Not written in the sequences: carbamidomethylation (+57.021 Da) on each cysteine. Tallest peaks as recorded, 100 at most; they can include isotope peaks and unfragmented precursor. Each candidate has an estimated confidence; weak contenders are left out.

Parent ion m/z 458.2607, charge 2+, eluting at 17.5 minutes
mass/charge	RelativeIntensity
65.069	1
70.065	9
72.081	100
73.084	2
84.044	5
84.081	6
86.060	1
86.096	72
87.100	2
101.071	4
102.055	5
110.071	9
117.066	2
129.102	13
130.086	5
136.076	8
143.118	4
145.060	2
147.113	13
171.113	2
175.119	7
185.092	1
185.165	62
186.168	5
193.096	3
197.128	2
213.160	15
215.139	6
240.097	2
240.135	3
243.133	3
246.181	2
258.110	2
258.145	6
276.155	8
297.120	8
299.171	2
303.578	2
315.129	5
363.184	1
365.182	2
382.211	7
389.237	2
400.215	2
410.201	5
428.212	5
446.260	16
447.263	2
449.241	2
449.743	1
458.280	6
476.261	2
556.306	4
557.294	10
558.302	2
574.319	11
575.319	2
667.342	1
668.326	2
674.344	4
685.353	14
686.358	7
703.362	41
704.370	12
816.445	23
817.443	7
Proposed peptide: VLEQGLEK
Confidence: very strong
Calculated monoisotopic mass: 914.5073 Da
Mass error: -0.5 ppm
Bonds covered: 7 of 7
Organism: Homo sapiens
Measured neutral mass: 914.507 Da
Explained peaks:
- y1, 147.11
- y2, 276.16
- y3, 389.24
- y4, 446.26
- y5, 574.32
- y6, 703.36
- y7, 816.45
- b2, 213.16
- y1-H2O, 129.10
- y1-NH3, 130.09
- y2-H2O, 258.15
- y5-H2O, 556.31
- y5-NH3, 557.29
- y6-H2O, 685.35
- y7-NH3²⁺, 400.22
- a2, 185.17
- int GL-CO, 143.12
- int GL, 171.11
- int LE-CO, 215.14
- int EQ-H2O, 240.10
- int LE, 243.13
- int EQ, 258.11
- int EQG-H2O, 297.12
- int QGL, 299.17
- int EQG, 315.13
- int LEQG, 428.21
- immonium V, 72.08
- immonium E-H2O, 84.04
- immonium K-NH3, 84.08
- immonium L/I, 86.10
- immonium Q, 101.07
- immonium E, 102.06
- immonium V 13C, 73.08
- immonium L/I 13C, 87.10
- a2 13C, 186.17
- y4 13C, 447.26
- y5-NH3 13C, 558.30
- y5 13C, 575.32
- y6-H2O 13C, 686.36
- y6 13C, 704.37
- y7 13C, 817.44

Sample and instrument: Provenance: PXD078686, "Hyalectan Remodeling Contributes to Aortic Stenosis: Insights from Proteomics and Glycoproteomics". Organism: Homo sapiens. The peptides result from digestion with trypsin. Acquisition: HCD on Q Exactive HF.